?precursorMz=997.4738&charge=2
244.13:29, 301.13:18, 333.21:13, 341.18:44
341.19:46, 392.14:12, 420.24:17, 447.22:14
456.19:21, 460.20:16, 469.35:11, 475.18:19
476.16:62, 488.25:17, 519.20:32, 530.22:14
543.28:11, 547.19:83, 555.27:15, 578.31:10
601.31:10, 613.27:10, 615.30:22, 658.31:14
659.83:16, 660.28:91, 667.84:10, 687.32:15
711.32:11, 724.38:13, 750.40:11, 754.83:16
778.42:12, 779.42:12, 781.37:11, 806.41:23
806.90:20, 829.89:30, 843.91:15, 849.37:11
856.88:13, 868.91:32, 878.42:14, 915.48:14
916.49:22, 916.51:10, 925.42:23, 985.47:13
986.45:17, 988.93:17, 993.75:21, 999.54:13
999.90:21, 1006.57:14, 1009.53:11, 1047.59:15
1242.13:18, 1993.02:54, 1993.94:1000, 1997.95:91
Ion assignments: 333.21: y3 +SVK; 420.24: y4 +S; 578.31: y6 +SA; 778.42: y8 +LS; 915.48: y9 +H; 667.84: y12++ +QQY; 724.38: y13++ +L; 476.16: b4; 547.19: b5 +A; 660.28: b6 +L; 519.20: a5; 1993.94: precursor
First choice: (-17.03)-QFC(+57.02)GALQQYHLSSASSVK, 0.90
Modifications: cyclisation to pyroglutamate on the N-terminus and carbamidomethylation on C3
Elemental formula: C87H132N24O28S
Calculated mass: 1992.9364 Da
Mass error: -1.7 ppm
Source protein: SufBD protein (Amuc_0489, B2UNV7)
Position in protein: 198-215
Organism: Akkermansia muciniphila
Observed mass: 1992.933 Da
Order not shown by the fragments: Q1-G4, Q7-Y9, L11-S12, S13-A14, S16-K18

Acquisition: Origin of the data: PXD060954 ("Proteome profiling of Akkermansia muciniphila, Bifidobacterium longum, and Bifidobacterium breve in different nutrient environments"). The material is from Akkermansia muciniphila ATCC BAA-835. Experimental condition: strain: ATCC BAA-835; treatment: monoculture; medium: BHI base medium; material: cell pellet; time: 24 h. Proteolytic enzyme: trypsin. Measured on timsTOF Pro.